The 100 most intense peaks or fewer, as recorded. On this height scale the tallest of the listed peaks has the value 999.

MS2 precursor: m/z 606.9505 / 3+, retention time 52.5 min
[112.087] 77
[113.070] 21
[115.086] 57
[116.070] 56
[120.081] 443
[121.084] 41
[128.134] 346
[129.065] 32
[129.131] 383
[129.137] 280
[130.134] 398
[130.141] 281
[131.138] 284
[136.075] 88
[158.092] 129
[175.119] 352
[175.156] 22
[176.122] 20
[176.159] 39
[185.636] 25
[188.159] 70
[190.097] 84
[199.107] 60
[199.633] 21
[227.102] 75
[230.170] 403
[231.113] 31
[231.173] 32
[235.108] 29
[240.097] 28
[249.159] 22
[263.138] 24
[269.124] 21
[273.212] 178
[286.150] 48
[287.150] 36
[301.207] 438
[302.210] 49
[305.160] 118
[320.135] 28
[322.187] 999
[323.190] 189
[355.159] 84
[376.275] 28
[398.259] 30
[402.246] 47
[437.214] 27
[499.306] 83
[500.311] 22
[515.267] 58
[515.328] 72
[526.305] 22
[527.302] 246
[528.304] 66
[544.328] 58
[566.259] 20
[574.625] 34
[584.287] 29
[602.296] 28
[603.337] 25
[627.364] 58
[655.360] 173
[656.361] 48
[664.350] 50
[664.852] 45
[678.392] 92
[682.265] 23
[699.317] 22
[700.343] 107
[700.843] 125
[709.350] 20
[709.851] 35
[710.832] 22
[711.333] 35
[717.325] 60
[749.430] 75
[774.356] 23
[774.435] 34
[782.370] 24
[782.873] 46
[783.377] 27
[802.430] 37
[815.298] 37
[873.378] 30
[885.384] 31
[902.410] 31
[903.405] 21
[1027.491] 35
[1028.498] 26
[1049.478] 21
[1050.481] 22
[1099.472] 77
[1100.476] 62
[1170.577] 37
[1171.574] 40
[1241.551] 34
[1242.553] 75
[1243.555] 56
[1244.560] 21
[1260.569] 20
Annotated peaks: y1 (175.119), y2 (322.187), y3 (437.214), y4 (566.259), b1 (301.207), b2 (398.259), b3 (527.302), b4 (655.360), b5 (802.430), y1-NH3 (158.092), y2-NH3 (305.160), y11-H3PO4²⁺ (710.832), b10-H3PO4²⁺ (700.343), a1 (273.212), a3 (499.306), a4 (627.364), a5 (774.435), PE-CO internal (199.107), PE internal (227.102), RE internal (286.150), PEQ internal (355.159), imm. R-NH3 (112.087), imm. F (120.081), tag ion (230.170), reporter ion (128.134), reporter ion (129.131), reporter ion (129.137), reporter ion (130.134), reporter ion (130.141), reporter ion (131.138), imm. F M+1 (121.084), y1 M+1 (176.122), tag ion M+1 (231.173), b1 M+1 (302.210), y2 M+1 (323.190), a3 M+1 (500.311), b3 M+1 (528.304), b4 M+1 (656.361), b10-H3PO4²⁺ M+1 (700.843), y11-H3PO4²⁺ M+1 (711.333)
First choice: [TMT6plex]-APEQFQS[Phospho]REDFR - 99%
Mods: a TMT 6/10/11-plex tag on the N-terminus and phosphorylation on S7
Elemental formula: C73[13C]4H117N21[15N]O27P
Calculated mass: 1817.8301 Da
Mass error: -0.2 ppm
Intensity explained: 74%
Backbone bonds with an ion: 9 of 11
Species: Homo sapiens
Peptide ends: one end was not made by the enzyme

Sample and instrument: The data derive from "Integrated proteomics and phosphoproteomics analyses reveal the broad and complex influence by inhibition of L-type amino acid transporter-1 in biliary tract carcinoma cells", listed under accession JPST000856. This sample is of Homo sapiens origin. Sample conditions: strain: KKU-213; material: biliary tract cancer cells; extract: IMAC phosphopeptide enrichment. Digestion enzyme: trypsin. Acquired on Q Exactive.